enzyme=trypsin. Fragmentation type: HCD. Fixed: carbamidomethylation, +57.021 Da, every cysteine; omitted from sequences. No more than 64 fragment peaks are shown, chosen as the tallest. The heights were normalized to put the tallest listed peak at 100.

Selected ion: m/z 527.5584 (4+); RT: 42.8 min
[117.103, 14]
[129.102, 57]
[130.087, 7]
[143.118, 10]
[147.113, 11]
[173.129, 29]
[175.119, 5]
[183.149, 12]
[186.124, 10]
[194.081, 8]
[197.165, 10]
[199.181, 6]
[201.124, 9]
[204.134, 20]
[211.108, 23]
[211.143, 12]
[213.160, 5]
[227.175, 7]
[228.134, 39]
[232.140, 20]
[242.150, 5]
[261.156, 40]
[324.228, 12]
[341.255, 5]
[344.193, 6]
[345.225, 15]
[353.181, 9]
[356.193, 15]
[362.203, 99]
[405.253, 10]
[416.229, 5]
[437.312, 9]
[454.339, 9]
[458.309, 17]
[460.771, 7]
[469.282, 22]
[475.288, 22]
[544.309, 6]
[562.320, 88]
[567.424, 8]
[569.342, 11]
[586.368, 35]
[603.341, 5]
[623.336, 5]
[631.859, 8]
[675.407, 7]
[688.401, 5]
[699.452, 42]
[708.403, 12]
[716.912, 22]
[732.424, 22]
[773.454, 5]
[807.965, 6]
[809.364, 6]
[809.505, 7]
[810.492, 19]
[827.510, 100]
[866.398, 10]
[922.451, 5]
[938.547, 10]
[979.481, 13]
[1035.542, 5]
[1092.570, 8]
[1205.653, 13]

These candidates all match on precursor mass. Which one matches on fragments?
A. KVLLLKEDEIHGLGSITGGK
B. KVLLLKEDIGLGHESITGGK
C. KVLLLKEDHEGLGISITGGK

C fits best.

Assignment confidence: confident, 99%
What each peak is:
| m/z | ion |
|---|---|
| 129.10 | y1-H2O+ |
| 130.09 | y1-NH3+ |
| 147.11 | y1+ |
| 173.13 | IS-CO internal |
| 186.12 | y2-H2O+ |
| 199.18 | LL-CO internal |
| 201.12 | IS internal |
| 204.13 | y2+ |
| 211.14 | b2-NH3+ |
| 213.16 | VL internal |
| 227.18 | LL internal |
| 261.16 | y3+ |
| 324.23 | b3-NH3+ |
| 341.26 | b3+ |
| 344.19 | y4-H2O+ |
| 362.20 | y4+ |
| 437.31 | b4-NH3+ |
| 454.34 | b4+ |
| 475.29 | y5+ |
| 544.31 | y6-H2O+ |
| 562.32 | y6+ |
| 567.42 | b5+ |
| 631.86 | b11++ |
| 675.41 | y7+ |
| 688.40 | b12++ |
| 708.40 | b13-NH3++ |
| 716.91 | b13++ |
| 732.42 | y8+ |
| 773.45 | b14++ |
| 807.97 | b15-H2O++ |
Likely also present: VQQIQLLGR (2+), giving y1+ 175.12, b2+ 228.13, y2+ 232.14, y3+ 345.23, b3+ 356.19, y4+ 458.31, y5+ 586.37, y6+ 699.45, y7+ 827.51